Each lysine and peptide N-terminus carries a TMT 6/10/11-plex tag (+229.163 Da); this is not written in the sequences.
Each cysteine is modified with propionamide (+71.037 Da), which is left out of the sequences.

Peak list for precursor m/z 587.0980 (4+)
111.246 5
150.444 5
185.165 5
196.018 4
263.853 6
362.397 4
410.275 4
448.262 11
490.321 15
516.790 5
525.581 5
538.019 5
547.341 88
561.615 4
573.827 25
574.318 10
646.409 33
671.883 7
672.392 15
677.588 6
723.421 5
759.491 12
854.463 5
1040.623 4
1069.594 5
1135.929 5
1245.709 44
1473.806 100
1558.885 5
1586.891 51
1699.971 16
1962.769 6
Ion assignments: 490.321 (y2) | 547.341 (y3) | 646.409 (y4) | 759.491 (y5) | 573.827 (b6^2+) | 1245.709 (b7) | 671.883 (b8^2+) | 1473.806 (b9) | 1586.891 (b10) | 1699.971 (b11) | 1558.885 (a10)
Best match: VKDTEDVPMILVGNK
Conf.: 0.99
Could also be: none
Elemental formula: C96[13C]12H184N21[15N]3O30S
Monoisotopic mass: 2344.3645 Da
Mass error: -0.7 ppm
Intensity explained: 76%
Bond coverage: 8 of 14
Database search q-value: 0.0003
Precursor neutral mass: 2344.363 Da

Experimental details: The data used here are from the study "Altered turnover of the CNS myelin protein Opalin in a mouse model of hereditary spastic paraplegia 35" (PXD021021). The sample originates from Mus musculus. Conditions of this sample: material: brain myelin; mixed conditions: wild type and FA2H knockout at 6, 13 and 17 months. Enzyme: trypsin. The mass spectrometer used for acquisition was LTQ Orbitrap Velos. The peak lists were processed by MaxQuant, which moves fragments of known charge to their 1+ m/z.